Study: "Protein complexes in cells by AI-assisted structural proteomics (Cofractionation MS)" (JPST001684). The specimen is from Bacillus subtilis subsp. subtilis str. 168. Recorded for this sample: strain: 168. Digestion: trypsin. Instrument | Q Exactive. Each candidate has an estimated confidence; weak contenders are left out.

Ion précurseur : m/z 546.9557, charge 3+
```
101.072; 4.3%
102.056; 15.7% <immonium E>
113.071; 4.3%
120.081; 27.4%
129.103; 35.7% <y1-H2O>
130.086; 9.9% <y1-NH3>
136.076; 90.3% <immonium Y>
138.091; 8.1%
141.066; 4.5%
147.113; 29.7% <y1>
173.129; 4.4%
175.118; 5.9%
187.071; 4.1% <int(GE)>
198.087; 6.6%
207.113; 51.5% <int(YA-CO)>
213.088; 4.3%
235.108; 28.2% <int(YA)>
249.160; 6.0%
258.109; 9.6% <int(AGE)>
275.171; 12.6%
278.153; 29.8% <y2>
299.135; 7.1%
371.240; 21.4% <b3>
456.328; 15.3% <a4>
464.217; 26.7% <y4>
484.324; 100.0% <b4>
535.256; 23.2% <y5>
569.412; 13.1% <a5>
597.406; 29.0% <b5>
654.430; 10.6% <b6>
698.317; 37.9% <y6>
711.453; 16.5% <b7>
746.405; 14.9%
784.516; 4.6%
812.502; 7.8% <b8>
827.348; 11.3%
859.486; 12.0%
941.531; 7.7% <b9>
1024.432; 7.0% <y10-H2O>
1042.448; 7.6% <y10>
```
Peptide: RTILIGGTEYAGEMK
Confidence: secure, 99%
Modified residues: none
Theoretical neutral mass: 1637.8447 Da
Backbone bonds with an ion: 11 of 14
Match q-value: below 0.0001
Observed mass: 1637.845 Da